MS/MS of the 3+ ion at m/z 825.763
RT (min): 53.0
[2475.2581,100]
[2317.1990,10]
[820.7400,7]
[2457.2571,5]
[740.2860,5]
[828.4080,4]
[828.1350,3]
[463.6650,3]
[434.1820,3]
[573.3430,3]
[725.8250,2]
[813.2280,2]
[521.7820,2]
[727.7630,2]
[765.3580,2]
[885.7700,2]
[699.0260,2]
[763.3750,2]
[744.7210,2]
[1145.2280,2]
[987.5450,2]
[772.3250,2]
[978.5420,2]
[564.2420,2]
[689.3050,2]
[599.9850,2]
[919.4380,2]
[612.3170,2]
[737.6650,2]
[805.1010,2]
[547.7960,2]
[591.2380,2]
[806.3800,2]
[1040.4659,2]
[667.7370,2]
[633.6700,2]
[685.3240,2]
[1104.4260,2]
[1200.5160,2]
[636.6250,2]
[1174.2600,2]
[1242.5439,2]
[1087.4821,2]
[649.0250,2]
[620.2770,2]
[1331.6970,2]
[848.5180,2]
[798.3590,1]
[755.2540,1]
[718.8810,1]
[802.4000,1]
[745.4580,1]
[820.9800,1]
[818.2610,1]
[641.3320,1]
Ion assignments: 547.7960 [y10++] | 612.3170 [y11++] | 745.4580 [y7] | 806.3800 [b15-H2O++] | 2317.1990 [y21]
First choice: GTPEKANEPVKTETM(+15.99)TVSSLAIR
Reliability: low, 60%
Alternatives: anything else [low, 40%]
Precursor neutral mass: 2474.267 Da

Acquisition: Material from Homo sapiens was analysed. Biopsies lysed in HEN buffer with NBF-Cl; persulfidated proteins enriched (dimedone-based switch) or total proteome after methanol/chloroform precipitation; trypsin digestion, HLB desalting; nanoLC C18 gradient, timsTOF Pro 2 PASEF DDA; PEAKS Online. Conditions of this sample: material: esophageal biopsy. Proteolysis: trypsin. MS used: timsTOF Pro 2.